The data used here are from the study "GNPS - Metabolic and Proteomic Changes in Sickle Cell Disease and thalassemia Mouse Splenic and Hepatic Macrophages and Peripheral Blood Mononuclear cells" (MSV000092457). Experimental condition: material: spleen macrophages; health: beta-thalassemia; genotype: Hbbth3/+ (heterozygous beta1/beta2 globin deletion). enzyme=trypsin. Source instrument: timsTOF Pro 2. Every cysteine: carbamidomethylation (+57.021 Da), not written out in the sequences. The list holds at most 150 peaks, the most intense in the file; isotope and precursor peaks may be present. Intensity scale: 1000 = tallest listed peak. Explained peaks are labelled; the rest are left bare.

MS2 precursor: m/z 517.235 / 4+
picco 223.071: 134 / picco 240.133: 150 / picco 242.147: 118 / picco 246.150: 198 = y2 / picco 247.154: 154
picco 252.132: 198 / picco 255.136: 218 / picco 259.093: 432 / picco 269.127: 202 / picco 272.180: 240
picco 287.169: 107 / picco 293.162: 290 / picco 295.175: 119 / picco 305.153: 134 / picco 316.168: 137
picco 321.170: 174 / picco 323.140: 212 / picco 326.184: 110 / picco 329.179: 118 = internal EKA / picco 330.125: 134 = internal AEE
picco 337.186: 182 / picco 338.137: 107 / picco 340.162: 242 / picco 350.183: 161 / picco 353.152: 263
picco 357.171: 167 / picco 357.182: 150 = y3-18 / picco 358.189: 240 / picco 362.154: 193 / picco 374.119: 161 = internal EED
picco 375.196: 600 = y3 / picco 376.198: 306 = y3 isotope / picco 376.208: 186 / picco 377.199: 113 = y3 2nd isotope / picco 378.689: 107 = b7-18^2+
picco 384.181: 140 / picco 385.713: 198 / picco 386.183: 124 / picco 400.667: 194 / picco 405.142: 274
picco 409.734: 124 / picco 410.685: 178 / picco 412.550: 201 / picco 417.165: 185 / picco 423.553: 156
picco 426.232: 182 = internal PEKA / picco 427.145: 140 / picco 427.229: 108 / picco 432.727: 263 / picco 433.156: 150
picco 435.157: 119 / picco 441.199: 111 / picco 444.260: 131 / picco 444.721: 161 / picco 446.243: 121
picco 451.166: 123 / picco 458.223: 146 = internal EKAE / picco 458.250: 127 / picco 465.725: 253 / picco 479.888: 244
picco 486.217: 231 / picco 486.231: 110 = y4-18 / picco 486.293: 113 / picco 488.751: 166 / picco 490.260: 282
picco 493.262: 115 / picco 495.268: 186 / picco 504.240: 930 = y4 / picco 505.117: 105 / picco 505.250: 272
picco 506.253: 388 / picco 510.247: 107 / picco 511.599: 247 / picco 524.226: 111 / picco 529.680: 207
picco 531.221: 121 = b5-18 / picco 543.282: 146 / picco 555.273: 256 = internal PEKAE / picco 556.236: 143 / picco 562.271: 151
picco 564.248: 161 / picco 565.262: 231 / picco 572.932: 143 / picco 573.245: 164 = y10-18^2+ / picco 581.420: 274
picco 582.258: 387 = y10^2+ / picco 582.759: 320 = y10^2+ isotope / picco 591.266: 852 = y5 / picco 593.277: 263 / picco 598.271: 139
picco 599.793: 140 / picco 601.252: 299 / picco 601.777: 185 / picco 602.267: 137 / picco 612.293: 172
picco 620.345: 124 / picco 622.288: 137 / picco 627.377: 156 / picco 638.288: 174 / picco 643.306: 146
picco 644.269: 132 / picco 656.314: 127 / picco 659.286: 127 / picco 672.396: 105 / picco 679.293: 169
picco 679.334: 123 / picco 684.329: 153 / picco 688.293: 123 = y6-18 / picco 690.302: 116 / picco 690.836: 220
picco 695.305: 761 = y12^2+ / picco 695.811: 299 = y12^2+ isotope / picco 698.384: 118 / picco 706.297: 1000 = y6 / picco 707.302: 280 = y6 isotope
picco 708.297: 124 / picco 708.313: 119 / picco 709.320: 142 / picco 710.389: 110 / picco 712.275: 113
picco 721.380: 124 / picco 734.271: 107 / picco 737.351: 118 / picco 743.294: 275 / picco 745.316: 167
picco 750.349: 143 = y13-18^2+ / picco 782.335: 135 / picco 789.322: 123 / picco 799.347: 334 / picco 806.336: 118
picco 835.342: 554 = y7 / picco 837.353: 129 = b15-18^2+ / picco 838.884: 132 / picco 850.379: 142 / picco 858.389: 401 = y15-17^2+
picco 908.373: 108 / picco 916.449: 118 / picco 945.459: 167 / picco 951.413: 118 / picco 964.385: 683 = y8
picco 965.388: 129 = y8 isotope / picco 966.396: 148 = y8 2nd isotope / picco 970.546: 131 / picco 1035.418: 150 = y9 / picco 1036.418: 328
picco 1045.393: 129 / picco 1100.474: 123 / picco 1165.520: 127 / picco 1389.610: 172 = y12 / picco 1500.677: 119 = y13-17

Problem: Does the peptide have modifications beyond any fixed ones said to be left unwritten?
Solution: Yep: oxidation on M2.

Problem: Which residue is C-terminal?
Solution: Arginine, R.

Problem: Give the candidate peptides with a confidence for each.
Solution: {"SM[+15.9949]VNTKPEKAEEDSEEAR": "99%"}